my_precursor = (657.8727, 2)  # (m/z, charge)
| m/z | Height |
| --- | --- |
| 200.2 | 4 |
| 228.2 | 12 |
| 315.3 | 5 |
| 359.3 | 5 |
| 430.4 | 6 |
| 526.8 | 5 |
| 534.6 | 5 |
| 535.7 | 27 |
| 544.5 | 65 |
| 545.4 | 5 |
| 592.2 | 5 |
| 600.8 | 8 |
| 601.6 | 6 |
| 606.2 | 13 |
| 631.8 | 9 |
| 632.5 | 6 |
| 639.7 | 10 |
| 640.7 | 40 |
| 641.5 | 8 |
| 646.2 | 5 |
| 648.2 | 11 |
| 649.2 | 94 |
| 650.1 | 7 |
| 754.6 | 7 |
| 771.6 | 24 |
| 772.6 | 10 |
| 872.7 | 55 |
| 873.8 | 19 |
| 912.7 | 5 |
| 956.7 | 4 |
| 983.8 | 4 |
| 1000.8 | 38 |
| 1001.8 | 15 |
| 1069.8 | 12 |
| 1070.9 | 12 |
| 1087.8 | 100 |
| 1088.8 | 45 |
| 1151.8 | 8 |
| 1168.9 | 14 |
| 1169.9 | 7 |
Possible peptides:
  NLSQTNLNALVK, firm, 99%
Modifications: none | Calculated monoisotopic mass: 1313.7303 Da | Share of listed intensity explained: 76% | Cleavages seen: 6 of 11 | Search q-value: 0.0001 | Measured neutral mass: 1313.731 Da
Matched peaks: 1087.8 [y10], 649.2 [prec-H2O(2+)], 544.5 [b5 or y5], 872.7 [y8], 1088.8 [y10 iso1], 1000.8 [y9], 535.7 [y10-H2O(2+)], 771.6 [y7 or b7], 873.8 [y8 iso1], 1001.8 [y9 iso1], 1168.9 [b11], 228.2 [b2], 1069.8 [b10 or y10-H2O], 1151.8 [b11-NH3], 1169.9 [b11 iso1], 430.4 [y4], 359.3 [y3], 592.2 [y11-H2O(2+)], 315.3 [b3], 956.7 [b9], 983.8 [y9-NH3]

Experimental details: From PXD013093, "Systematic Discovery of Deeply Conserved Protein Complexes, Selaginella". The sample is from Selaginella moellendorffii. Sample conditions: run type: fraction series; material: green tissue; extract: native protein extract, size exclusion chromatography; fraction: SEC fraction 20. Proteins were cut into peptides with trypsin. The instrument in this experiment was Orbitrap Fusion Lumos. MS2 resolution: low (0.5 m/z tolerance).